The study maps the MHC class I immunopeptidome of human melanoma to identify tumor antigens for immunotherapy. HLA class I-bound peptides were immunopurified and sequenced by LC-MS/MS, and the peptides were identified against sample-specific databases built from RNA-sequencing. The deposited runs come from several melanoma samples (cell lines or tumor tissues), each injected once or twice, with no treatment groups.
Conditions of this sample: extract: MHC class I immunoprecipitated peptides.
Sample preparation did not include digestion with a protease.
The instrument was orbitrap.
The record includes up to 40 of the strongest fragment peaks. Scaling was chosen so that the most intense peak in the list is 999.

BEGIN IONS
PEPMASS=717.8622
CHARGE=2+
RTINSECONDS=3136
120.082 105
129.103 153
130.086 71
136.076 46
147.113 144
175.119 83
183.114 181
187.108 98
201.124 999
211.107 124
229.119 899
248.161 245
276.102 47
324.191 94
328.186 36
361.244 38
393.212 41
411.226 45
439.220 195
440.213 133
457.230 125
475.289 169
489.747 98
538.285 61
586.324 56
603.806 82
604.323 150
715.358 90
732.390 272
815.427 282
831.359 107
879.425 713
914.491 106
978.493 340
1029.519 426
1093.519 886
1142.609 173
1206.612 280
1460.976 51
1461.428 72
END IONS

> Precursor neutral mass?
Taking the proton mass 1.00728 off the m/z and then multiplying by 2 gives 1433.710 Da.

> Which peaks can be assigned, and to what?
y1+ +K = 147.113 | y2+ +T = 248.161 | y3+ +I = 361.244 | y4+ +N = 475.289 | y6+ +QE = 732.390 | y7+ +M[+15.9949] = 879.425 | y7++ = 440.213 | y8+ +V = 978.493 | y8++ = 489.747 | y9+ +D = 1093.519 | y10+ +I = 1206.612 | y10++ = 603.806 | b2+ +EV = 229.119 | b4+ +ID = 457.230 | y1-H2O+ = 129.103 | y1-NH3+ = 130.086 | y5-H2O+ = 586.324 | y6-NH3+ = 715.358 | y7-CH4SO+ = 815.427 | y8-CH4SO+ = 914.491 | y9-CH4SO+ = 1029.519 | y10-CH4SO+ = 1142.609 | b2-H2O+ = 211.107 | b3-H2O+ = 324.191 | b4-H2O+ = 439.220 | b5-H2O+ = 538.285 | a2+ = 201.124 | int M[+15.9949]Q = 276.102 | int VID = 328.186

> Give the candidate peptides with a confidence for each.
EVIDVM[+15.9949]QENITK
How sure: near certain

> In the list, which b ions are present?
b2 and b4.